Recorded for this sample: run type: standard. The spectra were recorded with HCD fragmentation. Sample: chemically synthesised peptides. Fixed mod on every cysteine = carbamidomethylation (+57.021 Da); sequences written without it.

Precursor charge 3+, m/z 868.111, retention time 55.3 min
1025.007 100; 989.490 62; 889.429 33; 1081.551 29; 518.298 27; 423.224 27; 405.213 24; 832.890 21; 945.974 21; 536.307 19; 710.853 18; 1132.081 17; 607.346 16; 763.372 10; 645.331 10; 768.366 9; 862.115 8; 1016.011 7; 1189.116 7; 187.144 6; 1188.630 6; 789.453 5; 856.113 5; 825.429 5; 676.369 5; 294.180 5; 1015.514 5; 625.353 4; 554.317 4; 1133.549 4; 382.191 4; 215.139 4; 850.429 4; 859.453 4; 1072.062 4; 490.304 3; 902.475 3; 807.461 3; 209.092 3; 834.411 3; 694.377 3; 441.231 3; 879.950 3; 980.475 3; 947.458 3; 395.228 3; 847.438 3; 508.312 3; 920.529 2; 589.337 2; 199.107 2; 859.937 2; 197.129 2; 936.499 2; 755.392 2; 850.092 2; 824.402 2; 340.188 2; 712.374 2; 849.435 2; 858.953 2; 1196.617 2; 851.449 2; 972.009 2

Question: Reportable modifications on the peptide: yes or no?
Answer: None.

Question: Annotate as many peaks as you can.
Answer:
763.37 y7
382.19 y7 2+
834.41 y8
645.33 y12 2+
710.85 y13 2+
768.37 y14 2+
832.89 y15 2+
889.43 y16 2+
945.97 y17 2+
989.49 y18 2+
1025.01 y19 2+
1081.55 y20 2+
1132.08 y21 2+
1188.63 y22 2+
340.19 b3
441.23 b4
554.32 b5
625.35 b6
980.48 y18-H2O 2+
1016.01 y19-H2O 2+
209.09 b2-H2O
423.22 b4-H2O
536.31 b5-H2O
607.35 b6-H2O
694.38 b7-H2O
807.46 b8-H2O
825.43 b15-H2O 2+
199.11 a2
862.12 precursor-H2O 3+
187.14 int. LT-CO
197.13 int. LT-H2O
215.14 int. LT

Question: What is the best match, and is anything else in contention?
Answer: EPLTLASLLEDMPTRTAPGESAFR (0.99)

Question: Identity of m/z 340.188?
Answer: The ion b3 gives the peak at m/z 340.188; it corresponds to the first 3 residues (EPL), charge 1+.

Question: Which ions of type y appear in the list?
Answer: y7, y8, y12, y13, y14, y15, y16, y17, y18, y19, y20, y21 and y22.

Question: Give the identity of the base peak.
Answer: At m/z 1025.007: y19 2+, corresponding to the last 19 residues (ASLLEDMPTRTAPGESAFR), charge 2+.

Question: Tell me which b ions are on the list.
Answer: b3, b4, b5 and b6.